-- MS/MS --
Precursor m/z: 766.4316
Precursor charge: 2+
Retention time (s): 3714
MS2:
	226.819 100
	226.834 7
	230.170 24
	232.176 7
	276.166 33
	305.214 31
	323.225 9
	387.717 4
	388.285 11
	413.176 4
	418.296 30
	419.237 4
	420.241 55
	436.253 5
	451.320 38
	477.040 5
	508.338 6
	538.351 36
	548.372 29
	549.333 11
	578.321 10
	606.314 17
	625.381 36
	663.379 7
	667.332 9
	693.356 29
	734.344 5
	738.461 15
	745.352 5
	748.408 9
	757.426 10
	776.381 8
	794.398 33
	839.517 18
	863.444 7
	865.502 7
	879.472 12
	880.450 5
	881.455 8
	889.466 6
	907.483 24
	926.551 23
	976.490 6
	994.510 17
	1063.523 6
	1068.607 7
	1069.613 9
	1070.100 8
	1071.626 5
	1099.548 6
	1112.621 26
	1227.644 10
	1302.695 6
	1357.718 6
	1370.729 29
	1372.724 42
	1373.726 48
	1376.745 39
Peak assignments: 305.21 (whole tag), 420.24 (b1), 451.32 (y1), 538.35 (y2), 578.32 (a2), 606.31 (b2), 625.38 (y3), 693.36 (b3), 738.46 (y4), 757.43 (precursor-H2O++), 776.38 (b4-H2O), 794.40 (b4), 839.52 (y5), 889.47 (b5-H2O), 907.48 (b5), 926.55 (y6), 976.49 (b6-H2O), 994.51 (b6), 1063.52 (b7-H2O), 1112.62 (y7)
Rank 1: (+304.21)-DWSTLSSK(+304.21)
ID confidence: 99%
Error: -3.4 ppm | Share of listed intensity explained: 43% | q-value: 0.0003 | Species: Bdellovibrio bacteriovorus | Precursor neutral mass: 1530.849 Da | Residues whose order the peaks leave open: none

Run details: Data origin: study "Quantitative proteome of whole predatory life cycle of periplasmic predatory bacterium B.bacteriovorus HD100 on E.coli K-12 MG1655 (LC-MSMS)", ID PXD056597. The specimen is from Bdellovibrio bacteriovorus HD100. Sample details: strain: HD100 and K-12 MG1655; material: cell pellet; genotype: wild type; medium: Ca/HEPES buffer. The proteins underwent trypsin digestion. These spectra were measured on Orbitrap Fusion Lumos.